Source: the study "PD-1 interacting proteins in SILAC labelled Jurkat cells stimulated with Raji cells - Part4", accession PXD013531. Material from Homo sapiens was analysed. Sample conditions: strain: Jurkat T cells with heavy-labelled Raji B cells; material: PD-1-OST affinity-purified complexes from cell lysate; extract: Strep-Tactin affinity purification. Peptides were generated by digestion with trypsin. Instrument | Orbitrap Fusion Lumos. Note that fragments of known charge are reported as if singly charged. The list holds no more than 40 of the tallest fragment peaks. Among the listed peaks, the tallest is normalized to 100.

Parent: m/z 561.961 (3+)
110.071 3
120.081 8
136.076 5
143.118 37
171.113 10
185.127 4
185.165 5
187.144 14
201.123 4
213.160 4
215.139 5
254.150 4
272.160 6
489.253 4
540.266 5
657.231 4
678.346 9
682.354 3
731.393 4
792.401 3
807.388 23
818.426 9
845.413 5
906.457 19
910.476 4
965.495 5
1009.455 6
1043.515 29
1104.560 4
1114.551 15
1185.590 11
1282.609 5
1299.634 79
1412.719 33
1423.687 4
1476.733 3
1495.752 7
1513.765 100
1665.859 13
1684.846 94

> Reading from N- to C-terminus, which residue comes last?
R, arginine.

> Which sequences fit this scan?
GITINAAHVEYSTAAR[Label:13C(6)15N(4)]
Probability correct: 99%
Close rivals: none found

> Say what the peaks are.
185.127: y1
678.346: y6
807.388: y7
906.457: y8
1043.515: y9
1114.551: y10
1185.590: y11
1299.634: y12
1412.719: y13
1513.765: y14
171.113: b2
272.160: b3
1282.609: y12-NH3
1495.752: y14-H2O
254.150: b3-H2O
143.118: a2
187.144: internal IT-CO
215.139: internal IT
110.071: imm. H
136.076: imm. Y

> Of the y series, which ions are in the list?
y1, y6, y7, y8, y9, y10, y11, y12, y13 and y14.